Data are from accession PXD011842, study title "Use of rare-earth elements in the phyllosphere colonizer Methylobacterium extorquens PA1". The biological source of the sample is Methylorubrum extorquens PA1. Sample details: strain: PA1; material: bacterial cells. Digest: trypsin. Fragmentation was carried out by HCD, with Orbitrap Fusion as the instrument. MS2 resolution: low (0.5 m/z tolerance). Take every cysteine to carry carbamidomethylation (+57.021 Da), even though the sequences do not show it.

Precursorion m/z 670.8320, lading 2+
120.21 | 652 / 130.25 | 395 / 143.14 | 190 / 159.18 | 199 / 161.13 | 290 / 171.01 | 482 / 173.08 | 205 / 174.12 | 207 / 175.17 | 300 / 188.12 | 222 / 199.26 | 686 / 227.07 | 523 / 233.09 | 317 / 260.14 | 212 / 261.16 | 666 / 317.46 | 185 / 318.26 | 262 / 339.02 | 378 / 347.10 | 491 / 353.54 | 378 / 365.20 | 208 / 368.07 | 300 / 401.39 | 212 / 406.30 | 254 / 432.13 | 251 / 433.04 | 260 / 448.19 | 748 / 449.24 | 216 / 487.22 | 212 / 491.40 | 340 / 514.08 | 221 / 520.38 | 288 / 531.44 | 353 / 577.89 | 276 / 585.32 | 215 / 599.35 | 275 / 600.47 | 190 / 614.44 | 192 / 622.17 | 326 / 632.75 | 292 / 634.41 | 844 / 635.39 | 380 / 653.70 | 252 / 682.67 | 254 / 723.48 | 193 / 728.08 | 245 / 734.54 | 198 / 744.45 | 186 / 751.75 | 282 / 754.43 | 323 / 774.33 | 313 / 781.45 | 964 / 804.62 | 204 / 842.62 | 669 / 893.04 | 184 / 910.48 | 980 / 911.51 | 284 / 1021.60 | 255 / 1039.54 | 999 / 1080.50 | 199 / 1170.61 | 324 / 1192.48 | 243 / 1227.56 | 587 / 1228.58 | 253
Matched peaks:
1039.54: y(8)
910.48: y(7)
781.45: y(6)
634.41: y(5)
448.19: y(4)
120.21: Imm-F
1227.56: y(10)
347.10: y(3)
171.01: b(2)
635.39: y(5) M+1
1170.61: y(9)
520.38: y(8)++
911.51: y(7) M+1
1021.60: y(8)-H2O
1228.58: y(10) M+1
449.24: y(4) M+1
260.14: y(2)
159.18: Imm-W
614.44: y(10)++
143.14: a(2)
First choice: LGMEEFWTSLK
Reliability: secure
Modified residues: none
Elemental formula: C62H93N13O18S
Error: +0.9 ppm
Bonds covered: 9 of 10
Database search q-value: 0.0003
Residues whose order the peaks leave open: L10-K11